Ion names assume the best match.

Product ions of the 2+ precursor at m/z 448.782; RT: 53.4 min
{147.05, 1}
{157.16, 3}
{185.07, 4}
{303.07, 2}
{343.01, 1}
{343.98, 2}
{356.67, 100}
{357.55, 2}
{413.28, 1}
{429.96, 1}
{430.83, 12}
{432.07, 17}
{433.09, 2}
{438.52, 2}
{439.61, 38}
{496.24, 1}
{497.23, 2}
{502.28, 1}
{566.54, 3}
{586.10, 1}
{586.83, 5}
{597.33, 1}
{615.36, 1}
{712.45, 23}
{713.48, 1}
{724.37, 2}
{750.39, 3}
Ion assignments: 147.05 y1, 712.45 y7, 356.67 y7++, 185.07 b2, 750.39 b8, 157.16 a2, 439.61 p-H2O++, 713.48 y7 isotope
Peptide call: ALPIAQGVK
Match probability: 0.99
Intensity explained: 74%
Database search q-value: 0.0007
Protein match: 2-oxoglutarate ferredoxin oxidoreductase subunit beta (HNR31_003390, A0A7V9Z9I2)
Position in protein: 70-78

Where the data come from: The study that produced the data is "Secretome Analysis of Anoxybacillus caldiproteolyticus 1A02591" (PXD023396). Sample source (organism): Thermaerobacillus caldiproteolyticus. Secreted proteases of a thermophilic deep-sea hydrothermal vent bacterium were surveyed to understand its role in organic nitrogen degradation. The strain was grown in casein medium and the culture supernatant proteome was analysed in a single run. Protease: trypsin. The spectra come from LTQ Orbitrap Elite, and fragmentation was by CID. The fragment scans are low resolution (about ±0.5 m/z).